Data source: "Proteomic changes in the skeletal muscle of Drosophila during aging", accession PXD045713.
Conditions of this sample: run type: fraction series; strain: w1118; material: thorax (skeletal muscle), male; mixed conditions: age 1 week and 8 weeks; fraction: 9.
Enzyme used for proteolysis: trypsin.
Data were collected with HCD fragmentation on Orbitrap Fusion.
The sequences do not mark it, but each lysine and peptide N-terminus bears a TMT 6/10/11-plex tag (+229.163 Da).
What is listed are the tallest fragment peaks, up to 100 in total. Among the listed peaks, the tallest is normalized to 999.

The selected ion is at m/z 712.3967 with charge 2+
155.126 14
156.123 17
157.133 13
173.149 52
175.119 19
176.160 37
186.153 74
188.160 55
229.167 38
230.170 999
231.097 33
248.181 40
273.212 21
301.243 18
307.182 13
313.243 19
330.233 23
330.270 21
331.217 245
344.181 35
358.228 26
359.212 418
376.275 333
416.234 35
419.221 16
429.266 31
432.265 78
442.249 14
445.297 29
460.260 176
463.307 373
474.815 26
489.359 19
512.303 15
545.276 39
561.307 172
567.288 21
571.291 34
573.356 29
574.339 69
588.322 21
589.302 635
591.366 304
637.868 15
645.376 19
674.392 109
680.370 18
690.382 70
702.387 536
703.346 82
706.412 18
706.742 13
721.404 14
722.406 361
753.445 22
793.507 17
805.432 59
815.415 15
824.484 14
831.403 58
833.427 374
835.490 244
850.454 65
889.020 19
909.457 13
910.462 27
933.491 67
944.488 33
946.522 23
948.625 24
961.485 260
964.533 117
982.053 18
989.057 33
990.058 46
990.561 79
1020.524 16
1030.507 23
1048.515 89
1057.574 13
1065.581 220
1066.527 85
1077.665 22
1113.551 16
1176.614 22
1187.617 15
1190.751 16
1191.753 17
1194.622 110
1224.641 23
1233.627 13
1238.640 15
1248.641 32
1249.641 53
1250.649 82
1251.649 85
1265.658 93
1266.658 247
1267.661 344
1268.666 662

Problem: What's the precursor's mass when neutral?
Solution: That works out to 1422.779 Da: (m/z − 1.00728) × 2.

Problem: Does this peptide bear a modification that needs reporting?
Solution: None to report.

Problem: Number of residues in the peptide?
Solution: 8 residues in total.

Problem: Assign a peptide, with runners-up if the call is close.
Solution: ETELMQSK
Match probability: 0.99

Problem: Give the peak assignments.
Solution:
230.17 whole tag
231.10 int(TE)
331.22 a1
344.18 int(TEL)
359.21 b1
376.28 y1
432.27 a2
442.25 b2-H2O
445.30 y2-H2O
460.26 b2
463.31 y2
561.31 a3
571.29 b3-H2O
573.36 y3-H2O
574.34 y3-NH3
589.30 b3
591.37 y3
674.39 a4
702.39 b4
722.41 y4
805.43 a5
815.42 b5-H2O
833.43 b5
835.49 y5
933.49 a6
946.52 y6-H2O
961.49 b6
964.53 y6
1020.52 a7
1030.51 b7-H2O
1048.52 b7
1065.58 y7